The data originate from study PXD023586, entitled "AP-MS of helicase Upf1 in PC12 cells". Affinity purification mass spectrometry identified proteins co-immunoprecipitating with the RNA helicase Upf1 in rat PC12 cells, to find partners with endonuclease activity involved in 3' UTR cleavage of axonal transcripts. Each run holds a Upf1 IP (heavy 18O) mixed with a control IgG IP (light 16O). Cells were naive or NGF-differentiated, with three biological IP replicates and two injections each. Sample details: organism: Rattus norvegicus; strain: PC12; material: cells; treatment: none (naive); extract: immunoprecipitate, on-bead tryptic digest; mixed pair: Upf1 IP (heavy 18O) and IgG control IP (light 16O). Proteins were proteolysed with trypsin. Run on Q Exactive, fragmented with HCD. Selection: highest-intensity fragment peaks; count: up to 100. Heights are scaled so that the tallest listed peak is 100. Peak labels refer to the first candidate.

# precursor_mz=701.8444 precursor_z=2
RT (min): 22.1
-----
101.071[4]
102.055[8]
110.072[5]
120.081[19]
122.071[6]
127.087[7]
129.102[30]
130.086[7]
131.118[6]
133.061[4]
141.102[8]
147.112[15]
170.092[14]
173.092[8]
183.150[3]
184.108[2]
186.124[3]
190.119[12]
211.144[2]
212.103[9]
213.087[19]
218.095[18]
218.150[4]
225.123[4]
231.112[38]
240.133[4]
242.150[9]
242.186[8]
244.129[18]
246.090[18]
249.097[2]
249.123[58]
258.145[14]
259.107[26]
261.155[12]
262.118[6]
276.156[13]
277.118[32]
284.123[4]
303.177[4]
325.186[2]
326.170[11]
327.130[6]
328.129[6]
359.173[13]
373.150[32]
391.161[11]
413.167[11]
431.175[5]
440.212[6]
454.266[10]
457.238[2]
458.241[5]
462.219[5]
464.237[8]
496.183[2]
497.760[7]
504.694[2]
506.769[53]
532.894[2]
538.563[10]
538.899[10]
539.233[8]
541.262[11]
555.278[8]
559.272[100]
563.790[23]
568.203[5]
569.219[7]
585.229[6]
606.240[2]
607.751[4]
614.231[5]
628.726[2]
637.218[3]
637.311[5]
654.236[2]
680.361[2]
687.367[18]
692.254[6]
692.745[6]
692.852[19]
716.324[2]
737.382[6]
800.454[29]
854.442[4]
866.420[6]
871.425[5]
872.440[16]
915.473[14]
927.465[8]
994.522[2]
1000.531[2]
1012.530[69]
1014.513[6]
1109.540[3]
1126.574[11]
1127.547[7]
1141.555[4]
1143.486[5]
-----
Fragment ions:
- 147.112: y1
- 276.156: y2
- 462.219: y4
- 559.272: y5
- 687.367: y6
- 800.454: y7
- 915.473: y8
- 458.241: y8++
- 1012.530: y9
- 506.769: y9++
- 1126.574: y10
- 563.790: y10++
- 277.118: b2
- 391.161: b3
- 716.324: b6
- 129.102: y1-H2O
- 130.086: y1-NH3
- 258.145: y2-H2O
- 541.262: y5-H2O
- 994.522: y9-H2O
- 497.760: y9-H2O++
- 259.107: b2-H2O
- 373.150: b3-H2O
- 585.229: b5-H2O
- 102.055: a1
- 249.123: a2
- 184.108: int. NP-CO
- 212.103: int. NP
- 213.087: int. PD
- 242.186: int. LK
- 262.118: int. FN
- 284.123: int. PGE
- 326.170: int. PDL
- 327.130: int. NPD
- 359.173: int. FNP
- 413.167: int. PGEE
- 440.212: int. NPDL
- 454.266: int. PDLK
- 120.081: F immonium
Potential peptides:
#1 EFNPDLKPGEEK, 99%
Formula: C62H95N15O22
Monoisotopic mass: 1401.6776 Da
Backbone bonds with an ion: 9 of 11
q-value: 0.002